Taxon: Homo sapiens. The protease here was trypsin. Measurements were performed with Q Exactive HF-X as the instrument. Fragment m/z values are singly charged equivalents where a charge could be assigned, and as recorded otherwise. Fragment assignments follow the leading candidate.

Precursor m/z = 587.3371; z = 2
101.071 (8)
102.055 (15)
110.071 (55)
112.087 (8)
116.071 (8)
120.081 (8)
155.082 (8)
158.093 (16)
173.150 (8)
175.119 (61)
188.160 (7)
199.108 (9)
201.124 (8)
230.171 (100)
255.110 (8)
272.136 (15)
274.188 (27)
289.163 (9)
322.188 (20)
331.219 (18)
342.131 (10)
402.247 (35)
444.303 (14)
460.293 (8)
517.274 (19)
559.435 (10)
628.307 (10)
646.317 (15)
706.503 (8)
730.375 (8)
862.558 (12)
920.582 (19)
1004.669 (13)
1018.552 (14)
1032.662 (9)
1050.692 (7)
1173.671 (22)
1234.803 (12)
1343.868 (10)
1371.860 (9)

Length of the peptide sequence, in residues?
Length: 8 residues.

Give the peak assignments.
175.119 y(1) +R, 274.188 y(2) +V, 730.375 y(6), 331.219 b(1) +(+229.16)-T, 444.303 b(2) +L, 158.093 y(1)-NH3, 1173.671 precursor, 102.055 imm(E), 112.087 imm(R-NH3), 230.171 intact tag

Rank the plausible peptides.
(+229.16)-TLPTEEVR
Certainty: 95%
Also possible: none in contention

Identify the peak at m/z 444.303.
That's b(2) at m/z 444.303, in other words the first 2 residues (TL), charge 1+.